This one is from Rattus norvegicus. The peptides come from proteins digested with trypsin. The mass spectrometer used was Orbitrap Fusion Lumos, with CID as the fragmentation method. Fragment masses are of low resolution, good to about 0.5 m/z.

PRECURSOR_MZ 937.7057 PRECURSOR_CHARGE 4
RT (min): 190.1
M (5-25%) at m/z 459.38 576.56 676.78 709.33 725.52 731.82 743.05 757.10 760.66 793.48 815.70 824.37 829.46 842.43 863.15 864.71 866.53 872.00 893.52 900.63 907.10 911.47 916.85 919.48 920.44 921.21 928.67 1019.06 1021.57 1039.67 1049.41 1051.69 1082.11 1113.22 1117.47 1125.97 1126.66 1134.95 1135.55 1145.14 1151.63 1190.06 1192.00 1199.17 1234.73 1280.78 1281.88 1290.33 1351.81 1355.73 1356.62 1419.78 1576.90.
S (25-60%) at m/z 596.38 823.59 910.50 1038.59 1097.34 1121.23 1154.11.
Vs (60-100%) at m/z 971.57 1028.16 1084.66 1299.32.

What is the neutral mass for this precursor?
Result 3746.794 Da; calc: (m/z − 1.00728) × 4.

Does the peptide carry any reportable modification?
Yes, this peptide has a TMT 6/10/11-plex tag on the N-terminus and carbamidomethylation on C3.

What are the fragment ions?
y4 (459.38), y5 (596.38), y6 (709.33), y7 (823.59), y8 (910.50), y9 (1038.59), y10 (1151.63), y10++ (576.56), y11 (1280.78), y12 (1351.81), y23+++ (900.63), b7 (1049.41), b10++ (725.52), b12++ (842.43), b13++ (907.10), b14++ (971.57), b15++ (1028.16), b16++ (1084.66), b17++ (1134.95), b19++ (1234.73), b20++ (1299.32), b21++ (1355.73), b22++ (1419.78), b25++ (1576.90), b26+++ (1097.34), b27+++ (1121.23), b28+++ (1154.11), b29+++ (1192.00), y8-NH3 (893.52), y9-NH3 (1021.57), b15-H2O++ (1019.06), b17-H2O++ (1125.97), b18-H2O++ (1190.06), b20-H2O++ (1290.33), y8 isotope (911.47), y9 isotope (1039.67), y11 isotope (1281.88)

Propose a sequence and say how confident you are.
(tmt)-NSC(cam)ISEEERDAYEELLTQAEIQSNIHAVNR
Confidence: 99%
Close rivals: nothing close

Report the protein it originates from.
IQ motif containing GTPase activating protein 2 (Iqgap2, A0A8I6AM38), residues 274 to 303; it is shared, with other genes numbering 1.